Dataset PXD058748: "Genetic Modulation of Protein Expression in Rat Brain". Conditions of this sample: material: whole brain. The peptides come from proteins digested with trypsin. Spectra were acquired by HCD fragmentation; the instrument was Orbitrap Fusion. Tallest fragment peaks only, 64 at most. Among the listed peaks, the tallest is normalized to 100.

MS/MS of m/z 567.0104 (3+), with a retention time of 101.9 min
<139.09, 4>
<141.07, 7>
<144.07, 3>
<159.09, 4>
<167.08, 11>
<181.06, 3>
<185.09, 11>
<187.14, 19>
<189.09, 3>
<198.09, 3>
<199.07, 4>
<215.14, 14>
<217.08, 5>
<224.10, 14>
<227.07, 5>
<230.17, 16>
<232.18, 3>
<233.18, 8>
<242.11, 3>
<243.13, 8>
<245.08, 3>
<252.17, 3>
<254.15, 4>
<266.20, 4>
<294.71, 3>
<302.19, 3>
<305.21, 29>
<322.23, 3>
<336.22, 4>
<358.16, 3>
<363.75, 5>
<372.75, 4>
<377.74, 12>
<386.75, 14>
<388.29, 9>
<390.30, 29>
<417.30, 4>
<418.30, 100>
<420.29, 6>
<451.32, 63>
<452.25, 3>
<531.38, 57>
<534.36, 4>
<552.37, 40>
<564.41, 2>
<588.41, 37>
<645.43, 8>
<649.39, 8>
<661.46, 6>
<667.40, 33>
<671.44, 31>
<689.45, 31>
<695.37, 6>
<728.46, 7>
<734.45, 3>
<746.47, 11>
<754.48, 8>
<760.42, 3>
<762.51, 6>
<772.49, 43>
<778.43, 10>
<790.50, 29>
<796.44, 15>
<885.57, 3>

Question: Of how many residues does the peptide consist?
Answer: A total of 10 residues.

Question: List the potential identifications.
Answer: {"[TMTpro]-ILGTTLEDTK[TMTpro]": 0.99}

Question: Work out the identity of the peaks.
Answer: 451.32 = y1, 552.37 = y2, 667.40 = y3, 796.44 = y4, 418.30 = b1, 531.38 = b2, 588.41 = b3, 689.45 = b4, 790.50 = b5, 534.36 = y2-18, 649.39 = y3-18, 778.43 = y4-18, 671.44 = b4-18, 772.49 = b5-18, 885.57 = b6-18, 390.30 = a1, 661.46 = a4, 762.51 = a5, 187.14 = internal-TL-28, 189.09 = internal-DT-28, 199.07 = internal-DT-18, 215.14 = internal-TL, 217.08 = internal-DT, 227.07 = internal-ED-18, 243.13 = internal-LE, 245.08 = internal-ED, 358.16 = internal-LED, 305.21 = tag ion

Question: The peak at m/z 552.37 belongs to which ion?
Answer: m/z 552.37 = y2; the last 2 residues (TK), charge 1+.

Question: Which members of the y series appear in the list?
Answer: y1, y2, y3 and y4.

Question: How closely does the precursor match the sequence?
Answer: Expected m/z 567.0093; deviation +2.0 ppm.